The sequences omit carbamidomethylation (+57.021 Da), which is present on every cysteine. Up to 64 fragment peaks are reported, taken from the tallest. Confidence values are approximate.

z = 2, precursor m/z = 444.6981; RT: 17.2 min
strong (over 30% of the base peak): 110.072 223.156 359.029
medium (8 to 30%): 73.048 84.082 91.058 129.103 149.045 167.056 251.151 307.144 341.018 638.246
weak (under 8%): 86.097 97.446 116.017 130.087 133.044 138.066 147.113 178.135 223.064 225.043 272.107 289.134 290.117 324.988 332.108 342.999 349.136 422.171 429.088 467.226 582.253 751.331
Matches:
1) HISEDCK, almost certain
Molecular formula: C35H57N11O14S | Calculated mass: 887.3807 Da | Mass error: +1.0 ppm | Explained intensity: 46% | Bond coverage: 5 of 6 | Species: Mus musculus | Precursor neutral mass: 887.382 Da
Marked peaks: immonium H 110.07; a2 223.16; y2 307.14; b2 251.15; y5 638.25; y1-H2O 129.10; immonium K-NH3 84.08; b5 582.25; y6 751.33; y1 147.11; y3 422.17; y1-NH3 130.09; immonium C(cam) 133.04; immonium L/I 86.10; y2-H2O 289.13; y2-NH3 290.12; b4 467.23; internal-SED 332.11

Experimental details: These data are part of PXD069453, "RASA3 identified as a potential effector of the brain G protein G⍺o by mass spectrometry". This one is from Mus musculus. Digestion was done with trypsin. The measurements used Q Exactive Plus as the mass spectrometer and HCD for fragmentation.